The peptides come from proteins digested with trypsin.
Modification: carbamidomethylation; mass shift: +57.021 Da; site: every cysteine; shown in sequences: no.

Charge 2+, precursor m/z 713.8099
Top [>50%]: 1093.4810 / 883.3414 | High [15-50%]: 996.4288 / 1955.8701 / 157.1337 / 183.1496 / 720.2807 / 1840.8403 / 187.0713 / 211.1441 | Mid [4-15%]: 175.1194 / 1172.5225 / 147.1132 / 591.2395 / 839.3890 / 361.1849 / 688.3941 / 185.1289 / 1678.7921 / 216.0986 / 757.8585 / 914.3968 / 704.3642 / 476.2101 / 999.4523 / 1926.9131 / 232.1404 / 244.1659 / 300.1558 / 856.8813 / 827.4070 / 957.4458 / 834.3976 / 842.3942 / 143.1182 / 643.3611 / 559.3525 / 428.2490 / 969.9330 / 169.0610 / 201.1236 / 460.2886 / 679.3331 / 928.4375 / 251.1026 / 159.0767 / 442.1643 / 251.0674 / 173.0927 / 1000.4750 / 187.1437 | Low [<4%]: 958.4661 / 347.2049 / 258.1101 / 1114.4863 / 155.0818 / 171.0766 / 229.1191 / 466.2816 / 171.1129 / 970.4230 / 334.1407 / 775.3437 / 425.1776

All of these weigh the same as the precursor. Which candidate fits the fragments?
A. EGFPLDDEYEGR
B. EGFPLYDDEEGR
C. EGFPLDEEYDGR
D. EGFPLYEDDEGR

Answer: D
How many b and y ions match? 8 for A, 9 for B, 7 for C and 11 for D.

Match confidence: almost certain
Peak assignments:
175.12 → y1
232.14 → y2
361.18 → y3
476.21 → y4
591.24 → y5
720.28 → y6
883.34 → y7
996.43 → y8
1093.48 → y9
187.07 → b2
334.14 → b3
169.06 → b2-18
159.08 → a2
183.15 → int PL-28
211.14 → int PL